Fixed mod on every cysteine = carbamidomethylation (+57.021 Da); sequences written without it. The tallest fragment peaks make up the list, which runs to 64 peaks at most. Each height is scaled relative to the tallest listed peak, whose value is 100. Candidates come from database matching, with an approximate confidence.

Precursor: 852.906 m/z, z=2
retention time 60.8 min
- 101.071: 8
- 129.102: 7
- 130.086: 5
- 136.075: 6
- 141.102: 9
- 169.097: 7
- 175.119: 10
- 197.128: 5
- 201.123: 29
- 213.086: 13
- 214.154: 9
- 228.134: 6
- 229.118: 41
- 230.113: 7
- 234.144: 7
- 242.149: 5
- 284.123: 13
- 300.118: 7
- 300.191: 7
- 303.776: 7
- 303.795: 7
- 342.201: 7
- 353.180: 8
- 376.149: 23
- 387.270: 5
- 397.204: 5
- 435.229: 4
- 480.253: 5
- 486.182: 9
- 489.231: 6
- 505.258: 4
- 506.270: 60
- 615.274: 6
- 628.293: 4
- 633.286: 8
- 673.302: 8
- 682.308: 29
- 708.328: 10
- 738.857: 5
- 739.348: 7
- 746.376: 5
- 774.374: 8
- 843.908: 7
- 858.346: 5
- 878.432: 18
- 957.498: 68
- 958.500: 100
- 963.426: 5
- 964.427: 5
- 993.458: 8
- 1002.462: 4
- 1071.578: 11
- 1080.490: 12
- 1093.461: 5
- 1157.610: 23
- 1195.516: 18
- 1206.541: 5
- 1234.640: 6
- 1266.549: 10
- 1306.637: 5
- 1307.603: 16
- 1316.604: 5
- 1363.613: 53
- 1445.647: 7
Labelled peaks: y(1) (175.119); y(4) (506.270); y(6) (708.328); y(8) (878.432); y(9) (993.458); y(10) (1080.490); y(11) (1195.516); y(12) (1266.549); y(13) (1363.613); y(13)^2+ (682.308); y(14)^2+ (738.857); b(2) (229.118); b(3) (342.201); y(13)-H2O^2+ (673.302); a(2) (201.123); int PAD (284.123); int SDP (300.118); int DPY (376.149); int LPAD (397.204); int PADSD (486.182); immonium Y (136.075)
First choice: DLLPADSDGLSDPYAR
Estimated confidence: near certain
Modifications: none | Monoisotopic mass: 1703.8002 Da | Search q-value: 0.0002 | Source protein: Myoferlin-like isoform X1 (LOC116287042, A0A6P8HAM2) | Location: 1040-1055

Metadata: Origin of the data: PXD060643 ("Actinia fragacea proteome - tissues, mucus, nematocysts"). This one is from Actinia fragacea. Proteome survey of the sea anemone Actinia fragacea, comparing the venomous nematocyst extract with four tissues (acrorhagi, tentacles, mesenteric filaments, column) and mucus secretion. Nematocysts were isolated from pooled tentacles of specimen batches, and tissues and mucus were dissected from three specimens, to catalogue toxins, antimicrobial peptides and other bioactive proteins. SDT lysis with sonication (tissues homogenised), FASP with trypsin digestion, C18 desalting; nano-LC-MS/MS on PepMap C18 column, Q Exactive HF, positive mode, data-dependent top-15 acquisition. Recorded for this sample: material: nematocysts; extract: SDT buffer protein extract, trypsin digest. Protein cleavage by trypsin. Acquisition was done on Q Exactive HF.